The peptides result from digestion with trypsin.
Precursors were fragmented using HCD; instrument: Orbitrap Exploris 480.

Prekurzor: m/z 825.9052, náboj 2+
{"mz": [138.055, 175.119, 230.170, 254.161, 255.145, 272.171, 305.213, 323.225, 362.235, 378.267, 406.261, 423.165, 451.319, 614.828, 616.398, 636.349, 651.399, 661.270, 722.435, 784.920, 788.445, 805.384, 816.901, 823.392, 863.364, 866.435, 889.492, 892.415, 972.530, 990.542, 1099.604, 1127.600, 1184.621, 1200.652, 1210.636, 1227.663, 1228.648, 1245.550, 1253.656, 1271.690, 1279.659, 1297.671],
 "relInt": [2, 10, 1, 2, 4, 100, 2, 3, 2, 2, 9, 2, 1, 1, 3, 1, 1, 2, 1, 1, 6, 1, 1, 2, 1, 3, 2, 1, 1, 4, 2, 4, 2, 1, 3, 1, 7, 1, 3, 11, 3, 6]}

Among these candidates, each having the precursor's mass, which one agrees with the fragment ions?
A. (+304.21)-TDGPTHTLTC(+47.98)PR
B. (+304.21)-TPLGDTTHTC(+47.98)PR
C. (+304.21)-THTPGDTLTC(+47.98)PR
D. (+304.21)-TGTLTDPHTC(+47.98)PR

Candidate B, (+304.21)-TPLGDTTHTC(+47.98)PR.

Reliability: 90%
Fragment annotation: 175.119 (y1), 272.171 (y2), 423.165 (y3), 661.270 (y5), 863.364 (y7), 1245.550 (y11), 406.261 (b1), 616.398 (b3), 788.445 (b5), 889.492 (b6), 990.542 (b7), 1127.600 (b8), 1228.648 (b9), 614.828 (b9^2), 254.161 (y2-H2O), 255.145 (y2-NH3), 972.530 (b7-H2O), 1210.636 (b9-H2O), 378.267 (a1), 1099.604 (a8), 1200.652 (a9), 816.901 (precursor-H2O^2), 305.213 (intact tag)